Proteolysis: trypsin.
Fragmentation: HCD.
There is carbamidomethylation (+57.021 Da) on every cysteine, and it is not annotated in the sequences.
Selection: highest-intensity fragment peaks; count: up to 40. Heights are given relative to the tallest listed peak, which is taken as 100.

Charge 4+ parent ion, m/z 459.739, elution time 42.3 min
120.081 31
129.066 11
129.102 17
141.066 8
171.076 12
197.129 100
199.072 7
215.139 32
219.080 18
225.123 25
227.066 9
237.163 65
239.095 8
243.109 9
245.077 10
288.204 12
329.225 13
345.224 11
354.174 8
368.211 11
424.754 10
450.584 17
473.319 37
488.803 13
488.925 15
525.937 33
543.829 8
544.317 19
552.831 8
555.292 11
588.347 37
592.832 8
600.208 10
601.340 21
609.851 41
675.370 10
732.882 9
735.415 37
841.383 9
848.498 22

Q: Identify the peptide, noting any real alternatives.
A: ELEDMNQKLFDLRGK - very strong, 99%

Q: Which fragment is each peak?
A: {"y4": 473.319, "y4++": 237.163, "y5": 588.347, "y6": 735.415, "y6++": 368.211, "y7": 848.498, "y7++": 424.754, "y8++": 488.803, "y9++": 552.831, "y10++": 609.851, "y11++": 675.370, "y11+++": 450.584, "y12++": 732.882, "y12+++": 488.925, "y1-H2O": 129.102, "y9-H2O++": 543.829, "y9-NH3++": 544.317, "y10-NH3++": 601.340, "b2-H2O": 225.123, "a2": 215.139, "int. ED-H2O": 227.066, "int. NQ": 243.109, "int. ED": 245.077, "immonium F": 120.081}

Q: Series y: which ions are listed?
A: y4, y5, y6, y7, y8, y9, y10, y11 and y12.

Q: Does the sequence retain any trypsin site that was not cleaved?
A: n = 2; after K8 and R13.

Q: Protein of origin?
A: Troponin I, fast skeletal muscle (TNNI2, P48788), residues 92 to 106.